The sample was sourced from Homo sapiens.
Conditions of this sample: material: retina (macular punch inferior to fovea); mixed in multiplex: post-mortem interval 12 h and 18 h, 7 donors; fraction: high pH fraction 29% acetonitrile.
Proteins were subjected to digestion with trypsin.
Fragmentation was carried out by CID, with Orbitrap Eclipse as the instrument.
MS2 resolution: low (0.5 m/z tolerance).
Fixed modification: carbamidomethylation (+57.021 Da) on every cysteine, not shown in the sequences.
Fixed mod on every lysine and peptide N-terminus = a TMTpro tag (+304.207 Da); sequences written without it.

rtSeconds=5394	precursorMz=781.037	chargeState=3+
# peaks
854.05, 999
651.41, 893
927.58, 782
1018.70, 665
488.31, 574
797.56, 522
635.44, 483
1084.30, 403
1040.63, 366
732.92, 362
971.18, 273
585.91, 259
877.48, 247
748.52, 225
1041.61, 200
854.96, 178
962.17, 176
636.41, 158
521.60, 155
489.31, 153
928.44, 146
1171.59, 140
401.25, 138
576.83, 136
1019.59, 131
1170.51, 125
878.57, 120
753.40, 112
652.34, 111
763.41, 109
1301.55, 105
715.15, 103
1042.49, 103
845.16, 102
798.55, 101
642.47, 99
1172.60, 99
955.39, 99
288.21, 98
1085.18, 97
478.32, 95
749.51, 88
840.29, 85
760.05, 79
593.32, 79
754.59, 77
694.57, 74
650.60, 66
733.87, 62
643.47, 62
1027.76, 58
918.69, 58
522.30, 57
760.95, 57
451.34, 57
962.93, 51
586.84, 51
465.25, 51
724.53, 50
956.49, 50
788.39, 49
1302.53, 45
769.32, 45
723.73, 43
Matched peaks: 288.21: y2, 401.25: y3, 488.31: y4, 635.44: y5, 748.52: y6, 877.48: y7, 1040.63: y8, 1171.59: y9, 650.60: y10++, 465.25: b1, 593.32: b2, 753.40: b3, 840.29: b4, 955.39: b5, 478.32: b5++, 1170.51: b7, 1301.55: b8, 651.41: b8++, 732.92: b9++, 797.56: b10++, 854.05: b11++, 927.58: b12++, 971.18: b13++, 1084.30: b15++, 642.47: b8-H2O++, 723.73: b9-H2O++, 788.39: b10-H2O++, 1018.70: b14-H2O++, 489.31: y4 iso1, 636.41: y5 iso1, 749.51: y6 iso1, 878.57: y7 iso1, 956.49: b5 iso1, 1041.61: y8 iso1, 1172.60: y9 iso1, 1302.53: b8 iso1
Assignment: CQCSDSQMYEIFSIIR - 99%
Elemental formula: C93[13C]7H158N24[15N]2O32S3; Share of listed intensity explained: 77%; Protein match: Dihydropyrimidinase-related protein 4 (DPYSL4, O14531); Position in protein: 174-189; Order taken from the database: none